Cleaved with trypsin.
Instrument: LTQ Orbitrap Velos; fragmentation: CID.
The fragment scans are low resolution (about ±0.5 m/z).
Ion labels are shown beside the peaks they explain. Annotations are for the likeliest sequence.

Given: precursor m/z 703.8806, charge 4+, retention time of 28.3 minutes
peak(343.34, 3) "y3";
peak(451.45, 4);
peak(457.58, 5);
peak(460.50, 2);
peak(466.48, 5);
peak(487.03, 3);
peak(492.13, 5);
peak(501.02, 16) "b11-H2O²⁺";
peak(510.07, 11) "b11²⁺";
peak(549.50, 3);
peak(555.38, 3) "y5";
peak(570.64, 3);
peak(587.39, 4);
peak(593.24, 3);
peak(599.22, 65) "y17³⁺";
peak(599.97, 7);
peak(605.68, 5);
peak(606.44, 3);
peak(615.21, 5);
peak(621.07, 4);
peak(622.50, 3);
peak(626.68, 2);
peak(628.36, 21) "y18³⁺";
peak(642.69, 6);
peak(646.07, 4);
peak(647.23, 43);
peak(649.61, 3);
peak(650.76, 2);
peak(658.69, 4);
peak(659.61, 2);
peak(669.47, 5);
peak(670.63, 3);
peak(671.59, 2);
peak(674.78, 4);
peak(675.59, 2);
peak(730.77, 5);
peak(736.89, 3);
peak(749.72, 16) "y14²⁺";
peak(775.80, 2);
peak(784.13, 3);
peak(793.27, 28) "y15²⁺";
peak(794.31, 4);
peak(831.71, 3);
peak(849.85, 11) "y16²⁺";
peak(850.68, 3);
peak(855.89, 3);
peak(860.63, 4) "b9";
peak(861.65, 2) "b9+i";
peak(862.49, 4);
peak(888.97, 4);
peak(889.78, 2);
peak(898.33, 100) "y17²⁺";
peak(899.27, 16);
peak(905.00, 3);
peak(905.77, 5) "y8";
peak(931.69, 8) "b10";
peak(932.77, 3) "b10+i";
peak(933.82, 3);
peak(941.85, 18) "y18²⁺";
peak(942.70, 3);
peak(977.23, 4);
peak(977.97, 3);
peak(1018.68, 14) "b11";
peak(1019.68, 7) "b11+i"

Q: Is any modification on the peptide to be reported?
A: Yes, list a heavy SILAC label on K23 and a heavy SILAC label on R28.

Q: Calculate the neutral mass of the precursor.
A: Multiplying (m/z − 1.00728) by 4 gives a neutral mass of 2811.493 Da.

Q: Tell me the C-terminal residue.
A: That is arginine (R).

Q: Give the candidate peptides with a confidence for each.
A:
* LPHASVPSAASPLSSGLTSFTLK[Label:13C(6)15N(2)]PDGTR[Label:13C(6)15N(4)] [very high]

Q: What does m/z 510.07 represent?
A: What appears at m/z 510.07 is b11²⁺, namely the first 11 residues (LPHASVPSAAS), charge 2+.

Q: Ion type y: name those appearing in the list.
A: y3, y5, y8, y14, y15, y16, y17 and y18.

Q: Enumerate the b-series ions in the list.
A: b9, b10 and b11.

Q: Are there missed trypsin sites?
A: No site was missed.